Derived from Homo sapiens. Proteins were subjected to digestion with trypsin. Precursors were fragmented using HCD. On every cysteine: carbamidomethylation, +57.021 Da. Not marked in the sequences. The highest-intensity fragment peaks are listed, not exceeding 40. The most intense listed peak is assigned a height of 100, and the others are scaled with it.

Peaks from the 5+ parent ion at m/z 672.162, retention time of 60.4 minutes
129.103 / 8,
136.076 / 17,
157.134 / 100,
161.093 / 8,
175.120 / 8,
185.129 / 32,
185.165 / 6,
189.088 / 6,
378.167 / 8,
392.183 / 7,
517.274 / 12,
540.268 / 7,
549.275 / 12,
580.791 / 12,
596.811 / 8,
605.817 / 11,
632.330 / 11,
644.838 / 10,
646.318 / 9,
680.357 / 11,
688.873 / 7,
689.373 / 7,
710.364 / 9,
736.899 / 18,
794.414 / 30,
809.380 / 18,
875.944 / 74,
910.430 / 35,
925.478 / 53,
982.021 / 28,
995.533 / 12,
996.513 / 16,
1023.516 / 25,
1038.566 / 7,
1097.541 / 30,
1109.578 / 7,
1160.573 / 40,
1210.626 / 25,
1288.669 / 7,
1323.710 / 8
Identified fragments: 136.08: Y immonium, 157.13: a2, 161.09: int(TS-CO), 175.12: y1, 185.13: b2, 189.09: int(TS), 378.17: int(VYD), 392.18: int(YDI), 517.27: y4, 580.79: y9^2, 596.81: b12-H2O^2, 605.82: b12^2, 632.33: b13-H2O^2, 644.84: y10^2, 646.32: y5, 680.36: y11^2, 688.87: b14-H2O^2, 689.37: b14-H2O^2 iso1, 736.90: y12^2, 794.41: y13^2, 809.38: y6, 875.94: y14^2, 910.43: y7, 925.48: y15^2, 982.02: y16^2, 995.53: y26^3, 1023.52: y8, 1038.57: y17^2, 1160.57: y9, 1210.63: b12, 1288.67: y10
Likeliest peptide: AITSAYYRGAVGALLVYDIAKHLTYENVER - almost certain
PTMs: none; Intensity explained: 86%; Bond coverage: 18 of 29; Neutral mass: 3355.774 Da